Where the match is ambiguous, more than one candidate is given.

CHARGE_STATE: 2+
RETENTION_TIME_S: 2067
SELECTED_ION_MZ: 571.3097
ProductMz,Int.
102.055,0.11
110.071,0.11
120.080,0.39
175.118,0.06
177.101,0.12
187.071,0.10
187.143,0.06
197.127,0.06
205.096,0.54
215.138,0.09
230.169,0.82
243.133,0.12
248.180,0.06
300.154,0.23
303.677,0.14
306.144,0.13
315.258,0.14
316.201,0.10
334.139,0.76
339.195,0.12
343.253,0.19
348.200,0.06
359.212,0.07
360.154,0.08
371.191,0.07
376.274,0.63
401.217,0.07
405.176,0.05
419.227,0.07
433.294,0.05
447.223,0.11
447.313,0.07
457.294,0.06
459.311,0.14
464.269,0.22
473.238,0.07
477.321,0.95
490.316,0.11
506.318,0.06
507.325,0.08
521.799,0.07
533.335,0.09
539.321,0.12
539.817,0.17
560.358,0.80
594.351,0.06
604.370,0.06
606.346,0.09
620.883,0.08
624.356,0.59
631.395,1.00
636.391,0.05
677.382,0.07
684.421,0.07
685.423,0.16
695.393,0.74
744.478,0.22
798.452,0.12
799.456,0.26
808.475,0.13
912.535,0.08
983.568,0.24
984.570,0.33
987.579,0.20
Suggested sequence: FGELAM[+15.9949]TK[+229.1629] (prob. 99%)
Formula: C48[13C]4H85N10[15N]O15S | Precursor mass error: -0.3 ppm | Bond coverage: 6 of 7 | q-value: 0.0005
Peak identities:
  102.06 imm(E)
  120.08 imm(F)
  177.10 a(2)
  187.07 int GE
  205.10 b(2)
  215.14 int EL-CO
  230.17 cleaved tag
  243.13 int EL
  300.15 int GEL
  306.14 a(3)
  316.20 y(4)-CH4SO++
  334.14 b(3)
  339.20 y(4)-H2O++
  348.20 y(4)++
  371.19 int GELA
  376.27 y(1)
  419.23 a(4)
  447.22 b(4)
  459.31 y(2)-H2O
  477.32 y(2)
  560.36 y(3)-CH4SO
  606.35 y(3)-H2O
  624.36 y(3)
  631.40 y(4)-CH4SO
  677.38 y(4)-H2O
  695.39 y(4)
  744.48 y(5)-CH4SO
  808.48 y(5)

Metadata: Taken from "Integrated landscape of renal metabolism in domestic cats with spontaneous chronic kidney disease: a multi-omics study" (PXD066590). Taxonomy: Felis catus. Recorded for this sample: material: kidney cortex. Proteins were cut into peptides with trypsin. Spectrometer: Orbitrap Fusion Lumos.